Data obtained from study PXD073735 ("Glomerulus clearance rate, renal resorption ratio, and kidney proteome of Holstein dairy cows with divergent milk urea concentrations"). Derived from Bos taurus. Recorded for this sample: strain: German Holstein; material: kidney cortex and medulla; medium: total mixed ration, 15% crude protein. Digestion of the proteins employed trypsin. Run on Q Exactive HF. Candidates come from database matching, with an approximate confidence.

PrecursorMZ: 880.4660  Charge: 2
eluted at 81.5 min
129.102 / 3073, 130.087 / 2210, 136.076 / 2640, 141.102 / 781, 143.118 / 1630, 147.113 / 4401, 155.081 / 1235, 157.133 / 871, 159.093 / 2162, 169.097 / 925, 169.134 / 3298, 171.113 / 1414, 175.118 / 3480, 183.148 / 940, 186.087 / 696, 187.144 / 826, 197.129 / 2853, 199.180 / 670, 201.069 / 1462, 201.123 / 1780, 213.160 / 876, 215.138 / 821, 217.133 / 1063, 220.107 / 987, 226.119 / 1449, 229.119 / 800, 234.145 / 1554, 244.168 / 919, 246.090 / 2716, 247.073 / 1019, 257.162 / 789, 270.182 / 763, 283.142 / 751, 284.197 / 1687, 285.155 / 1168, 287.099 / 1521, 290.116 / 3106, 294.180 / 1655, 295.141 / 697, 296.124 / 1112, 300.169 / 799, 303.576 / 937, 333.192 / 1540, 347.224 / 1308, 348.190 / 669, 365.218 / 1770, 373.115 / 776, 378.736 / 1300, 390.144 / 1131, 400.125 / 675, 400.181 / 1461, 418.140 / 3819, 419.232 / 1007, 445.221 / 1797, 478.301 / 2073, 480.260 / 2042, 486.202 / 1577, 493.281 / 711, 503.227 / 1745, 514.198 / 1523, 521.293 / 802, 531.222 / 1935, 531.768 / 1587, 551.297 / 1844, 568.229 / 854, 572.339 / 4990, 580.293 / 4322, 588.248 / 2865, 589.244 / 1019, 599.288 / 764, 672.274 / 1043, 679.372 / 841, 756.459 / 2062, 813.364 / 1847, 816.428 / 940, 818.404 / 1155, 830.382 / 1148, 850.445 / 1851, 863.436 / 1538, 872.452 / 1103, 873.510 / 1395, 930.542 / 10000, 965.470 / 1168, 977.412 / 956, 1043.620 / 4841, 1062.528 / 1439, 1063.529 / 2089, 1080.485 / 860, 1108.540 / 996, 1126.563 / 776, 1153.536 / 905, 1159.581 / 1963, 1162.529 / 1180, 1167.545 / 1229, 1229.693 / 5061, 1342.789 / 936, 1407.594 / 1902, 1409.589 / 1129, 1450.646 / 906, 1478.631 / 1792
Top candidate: MDGNIWLGPNAILAFK
Posterior probability: 0.99
Chemical formula: C82H126N20O21S
Calculated monoisotopic mass: 1758.9127 Da
Cleavages seen: 10 of 15
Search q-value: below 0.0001
Source protein: L-2-hydroxyglutarate dehydrogenase, mitochondrial (L2HGDH, A7MBI3)
Protein's organism: Bos taurus
Observed mass: 1758.917 Da
Stretches of unproven order: M1-D2, G3-N4, P9-I12
Peak assignments:
129.10,y1-H2O
130.09,y1-NH3
147.11,y1
159.09,W immonium
247.07,b2
283.14,PNA internal
285.16,GNI internal
287.10,DGN internal
294.18,y2
348.19,y3-NH3
365.22,y3
390.14,a4
400.13,b4-H2O
400.18,DGNI internal
418.14,b4
478.30,y4
503.23,a5
514.20,b5-NH3
531.22,b5
813.36,b7-NH3
830.38,b7
873.51,y8
930.54,y9
1043.62,y10
1080.49,b10-H2O
1229.69,y11
1342.79,y12